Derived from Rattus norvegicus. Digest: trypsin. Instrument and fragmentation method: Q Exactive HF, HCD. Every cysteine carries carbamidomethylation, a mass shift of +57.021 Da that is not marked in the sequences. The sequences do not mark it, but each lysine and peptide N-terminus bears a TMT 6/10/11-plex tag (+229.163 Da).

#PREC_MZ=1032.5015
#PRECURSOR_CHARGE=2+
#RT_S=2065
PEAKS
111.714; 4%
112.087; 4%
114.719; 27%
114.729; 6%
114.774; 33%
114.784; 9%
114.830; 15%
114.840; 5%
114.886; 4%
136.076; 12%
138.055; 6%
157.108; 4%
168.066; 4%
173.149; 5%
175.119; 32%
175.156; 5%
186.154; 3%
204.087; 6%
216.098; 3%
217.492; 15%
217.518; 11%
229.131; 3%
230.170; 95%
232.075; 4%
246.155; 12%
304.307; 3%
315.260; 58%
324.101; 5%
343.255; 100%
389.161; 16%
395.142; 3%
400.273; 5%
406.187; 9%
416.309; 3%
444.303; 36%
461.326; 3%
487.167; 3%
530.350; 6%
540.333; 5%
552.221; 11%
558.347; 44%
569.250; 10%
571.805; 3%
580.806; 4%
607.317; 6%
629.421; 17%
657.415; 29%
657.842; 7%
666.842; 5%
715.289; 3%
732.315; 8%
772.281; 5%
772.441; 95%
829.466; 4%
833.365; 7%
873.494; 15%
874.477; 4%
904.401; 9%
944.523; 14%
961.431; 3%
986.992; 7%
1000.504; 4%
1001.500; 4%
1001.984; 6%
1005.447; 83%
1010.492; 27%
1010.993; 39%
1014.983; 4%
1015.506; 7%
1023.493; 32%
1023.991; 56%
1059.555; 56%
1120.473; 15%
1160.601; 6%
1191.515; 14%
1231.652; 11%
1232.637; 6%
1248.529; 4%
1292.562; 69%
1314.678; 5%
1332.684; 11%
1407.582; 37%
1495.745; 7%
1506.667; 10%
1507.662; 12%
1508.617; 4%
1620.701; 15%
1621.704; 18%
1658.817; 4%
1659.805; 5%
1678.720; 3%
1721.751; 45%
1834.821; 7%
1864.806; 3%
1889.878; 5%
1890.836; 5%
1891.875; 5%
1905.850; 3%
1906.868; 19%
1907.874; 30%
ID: ITNVDTADTATYYCAR [0.99]
Molecular formula: C85[13C]4H139N22[15N]O31S | Calculated monoisotopic mass: 2062.9833 Da | Bond coverage: 15 of 15 | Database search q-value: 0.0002 | Order not fixed by the main ion series: none
Fragment annotation: 112.087 -> imm. R-NH3, 136.076 -> imm. Y, 157.108 -> y1-H2O, 175.119 -> y1, 216.098 -> internal TN, 229.131 -> y2-NH3, 230.170 -> tag ion, 232.075 -> internal CA, 246.155 -> y2, 315.260 -> a1, 324.101 -> internal YC, 343.255 -> b1, 389.161 -> y3-NH3, 395.142 -> internal YCA, 406.187 -> y3, 416.309 -> a2, 444.303 -> b2, 487.167 -> internal YYC, 530.350 -> a3, 540.333 -> b3-H2O, 552.221 -> y4-NH3, 558.347 -> b3, 569.250 -> y4, 629.421 -> a4, 657.415 -> b4, 715.289 -> y5-NH3, 732.315 -> y5, 772.441 -> b5, 833.365 -> y6, 873.494 -> b6, 904.401 -> y7, 944.523 -> b7, 1005.447 -> y8, 1023.493 -> precursor-H2O++, 1023.991 -> precursor-NH3++, 1059.555 -> b8, 1120.473 -> y9, 1160.601 -> b9, 1191.515 -> y10, 1292.562 -> y11, 1314.678 -> b11-H2O, 1332.684 -> b11, 1407.582 -> y12, 1495.745 -> b12, 1506.667 -> y13, 1507.662 -> y13 13C, 1620.701 -> y14, 1621.704 -> y14 13C, 1658.817 -> b13, 1721.751 -> y15, 1889.878 -> b15